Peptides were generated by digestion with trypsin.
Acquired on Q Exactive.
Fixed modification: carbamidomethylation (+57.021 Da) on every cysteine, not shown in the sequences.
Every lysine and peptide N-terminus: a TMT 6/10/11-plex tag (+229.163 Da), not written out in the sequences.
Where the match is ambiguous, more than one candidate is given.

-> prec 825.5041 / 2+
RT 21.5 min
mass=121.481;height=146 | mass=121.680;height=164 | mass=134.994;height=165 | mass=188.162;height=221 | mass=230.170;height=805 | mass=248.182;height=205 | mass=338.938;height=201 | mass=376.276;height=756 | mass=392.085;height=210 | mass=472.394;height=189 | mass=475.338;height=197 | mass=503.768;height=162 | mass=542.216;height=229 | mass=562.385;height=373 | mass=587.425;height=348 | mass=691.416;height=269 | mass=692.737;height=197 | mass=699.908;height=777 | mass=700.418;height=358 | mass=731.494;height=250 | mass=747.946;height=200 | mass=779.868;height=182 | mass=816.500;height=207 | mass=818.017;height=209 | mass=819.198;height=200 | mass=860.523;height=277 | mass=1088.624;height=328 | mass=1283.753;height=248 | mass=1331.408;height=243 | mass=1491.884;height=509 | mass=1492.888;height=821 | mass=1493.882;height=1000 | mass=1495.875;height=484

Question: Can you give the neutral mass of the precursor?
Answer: Using (m/z − 1.00728) × 2, the mass is 1648.994 Da.

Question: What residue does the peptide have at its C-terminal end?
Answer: That is lysine (K).

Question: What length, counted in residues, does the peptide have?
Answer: Residue count: 9.

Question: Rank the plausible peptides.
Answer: KGSEVESVK [secure, 99%]

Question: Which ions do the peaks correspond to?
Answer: {"tag ion": 230.170, "y_1": 376.276, "y_2": 475.338, "y_3": 562.385, "b_1": 587.425, "y_4": 691.416, "b_3": 731.494, "parent-H2O++": 816.500, "b_4": 860.523, "b_6": 1088.624}

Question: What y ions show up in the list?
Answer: y1, y2, y3 and y4.

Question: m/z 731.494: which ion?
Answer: m/z 731.494 is assigned as b_3, that is, the first 3 residues (KGS), charge 1+.